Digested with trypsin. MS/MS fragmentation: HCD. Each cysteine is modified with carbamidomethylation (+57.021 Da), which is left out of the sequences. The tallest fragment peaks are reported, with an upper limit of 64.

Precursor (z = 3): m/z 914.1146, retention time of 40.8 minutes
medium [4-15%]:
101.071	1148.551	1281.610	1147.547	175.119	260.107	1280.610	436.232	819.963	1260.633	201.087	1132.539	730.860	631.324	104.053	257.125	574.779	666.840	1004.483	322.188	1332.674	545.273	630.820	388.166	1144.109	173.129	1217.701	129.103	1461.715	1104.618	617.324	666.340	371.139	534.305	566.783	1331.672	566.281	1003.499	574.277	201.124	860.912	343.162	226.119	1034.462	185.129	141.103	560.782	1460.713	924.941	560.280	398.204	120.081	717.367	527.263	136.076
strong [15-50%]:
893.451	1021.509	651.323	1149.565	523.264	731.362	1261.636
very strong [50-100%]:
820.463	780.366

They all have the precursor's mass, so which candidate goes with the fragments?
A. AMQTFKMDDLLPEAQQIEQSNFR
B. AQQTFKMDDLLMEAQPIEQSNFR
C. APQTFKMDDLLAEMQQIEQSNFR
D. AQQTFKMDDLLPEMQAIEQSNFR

C - APQTFKMDDLLAEMQQIEQSNFR.

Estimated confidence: 99%
Ions assigned: y1 175.12, y2 322.19, y3 436.23, y4 523.26, y5 651.32, y6 780.37, y7 893.45, y8 1021.51, y9 1149.57, y10 1280.61, b4 398.20, b5 545.27, b9 1034.46, b10 1147.55, b10(2+) 574.28, b11 1260.63, b11(2+) 630.82, b12 1331.67, b12(2+) 666.34, b13 1460.71, b13(2+) 730.86, y8-H2O 1003.50, y8-NH3 1004.48, y9-NH3 1132.54, y9-H2O(2+) 566.28, b5-H2O 527.26, a2 141.10, int. LA 185.13, int. AE 201.09, int. PQ 226.12, int. QQ 257.13, int. MQ 260.11, int. MQQ 388.17, immonium Q 101.07, immonium M 104.05, immonium F 120.08, y9-H2O(2+) 13C 566.78, b11(2+) 13C 631.32, b12(2+) 13C 666.84, b10 13C 1148.55, b11 13C 1261.64, y10 13C 1281.61, b12 13C 1332.67, b13 13C 1461.72